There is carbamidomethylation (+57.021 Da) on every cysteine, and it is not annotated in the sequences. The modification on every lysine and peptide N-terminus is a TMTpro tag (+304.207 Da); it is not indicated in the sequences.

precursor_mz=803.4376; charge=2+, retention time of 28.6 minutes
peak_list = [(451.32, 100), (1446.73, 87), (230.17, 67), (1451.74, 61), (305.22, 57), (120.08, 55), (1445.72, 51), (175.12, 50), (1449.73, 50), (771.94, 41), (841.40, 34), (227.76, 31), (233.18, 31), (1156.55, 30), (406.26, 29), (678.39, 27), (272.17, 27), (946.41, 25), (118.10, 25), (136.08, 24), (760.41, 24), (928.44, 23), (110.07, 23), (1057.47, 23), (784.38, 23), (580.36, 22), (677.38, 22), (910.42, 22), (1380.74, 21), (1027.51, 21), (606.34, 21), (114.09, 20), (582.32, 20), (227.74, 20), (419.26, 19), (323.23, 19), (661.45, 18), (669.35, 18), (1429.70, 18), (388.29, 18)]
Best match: TAEAFSDEK
ID confidence: high
PTMs: only the fixed ones
Elemental formula: C58[13C]14H114N12[15N]4O24
Calculated mass: 1604.8543 Da
Precursor error: +4.0 ppm
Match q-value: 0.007
Source protein: tRNA (guanine(37)-N(1))-methyltransferase (TRMT5, Q32P41)
Explained peaks:
- y1, 451.32
- y2, 580.36
- b1, 406.26
- b3, 606.34
- b4, 677.38
- Imm-F, 120.08
- intact tag, 305.22

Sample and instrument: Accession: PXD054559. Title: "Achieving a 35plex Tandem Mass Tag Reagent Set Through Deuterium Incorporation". Species of origin: Homo sapiens. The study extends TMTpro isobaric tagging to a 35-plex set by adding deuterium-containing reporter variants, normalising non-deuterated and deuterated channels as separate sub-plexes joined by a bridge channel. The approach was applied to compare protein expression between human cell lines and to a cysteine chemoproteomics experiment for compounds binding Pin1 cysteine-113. Conditions of this sample: material: cells. Protein digestion was performed with trypsin. Ions fragmented via HCD.